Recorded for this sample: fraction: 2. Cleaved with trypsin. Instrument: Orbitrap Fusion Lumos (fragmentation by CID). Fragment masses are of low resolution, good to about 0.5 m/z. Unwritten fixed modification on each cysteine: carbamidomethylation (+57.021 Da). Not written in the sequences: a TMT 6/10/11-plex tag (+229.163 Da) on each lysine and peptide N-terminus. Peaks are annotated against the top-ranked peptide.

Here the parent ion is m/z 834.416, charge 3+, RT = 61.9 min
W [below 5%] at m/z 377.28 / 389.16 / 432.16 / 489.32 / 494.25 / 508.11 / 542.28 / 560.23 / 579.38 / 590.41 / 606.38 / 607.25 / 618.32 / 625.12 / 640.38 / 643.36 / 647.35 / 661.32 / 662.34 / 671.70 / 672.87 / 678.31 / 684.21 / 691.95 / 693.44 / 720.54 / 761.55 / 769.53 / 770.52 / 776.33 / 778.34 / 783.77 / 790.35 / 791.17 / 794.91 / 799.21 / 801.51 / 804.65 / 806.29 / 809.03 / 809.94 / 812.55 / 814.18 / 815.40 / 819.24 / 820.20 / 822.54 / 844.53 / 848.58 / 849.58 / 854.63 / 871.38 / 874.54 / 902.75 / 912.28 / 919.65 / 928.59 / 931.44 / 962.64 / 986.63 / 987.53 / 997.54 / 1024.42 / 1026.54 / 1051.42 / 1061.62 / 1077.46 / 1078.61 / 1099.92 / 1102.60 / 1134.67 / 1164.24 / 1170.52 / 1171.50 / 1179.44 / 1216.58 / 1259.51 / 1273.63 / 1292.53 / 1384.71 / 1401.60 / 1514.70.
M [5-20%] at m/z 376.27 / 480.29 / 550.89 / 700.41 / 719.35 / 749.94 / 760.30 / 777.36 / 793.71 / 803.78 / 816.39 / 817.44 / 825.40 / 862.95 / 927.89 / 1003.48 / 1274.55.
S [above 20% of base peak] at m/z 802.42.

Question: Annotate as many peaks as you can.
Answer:
y(4): 560.23
y(5) +S: 647.35
y(6) +I: 760.30
y(8) +EN: 1003.48
y(9) +V: 1102.60
y(10) +N: 1216.58
y(12) +GQ: 1401.60
y(13) +L: 1514.70
y(16) 2+ +HPL: 931.44
b(4): 777.36
b(6) +PL: 987.53
b(9) 2+ +LGQ: 643.36
b(10) 2+ +N: 700.41
b(11) 2+ +V: 749.94
b(13) 2+ +EN: 871.38
b(18) 2+: 1164.24
b(4) isotope: 778.34

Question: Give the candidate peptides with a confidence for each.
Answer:
1. YCSHPLLGQNVENISQQER (confident)

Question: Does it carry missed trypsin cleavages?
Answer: The peptide contains none.

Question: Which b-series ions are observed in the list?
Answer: b4, b6, b9, b10, b11, b13 and b18.

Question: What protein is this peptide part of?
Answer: Folliculin-interacting protein 1 (FNIP1, Q8TF40), residues 612 to 630.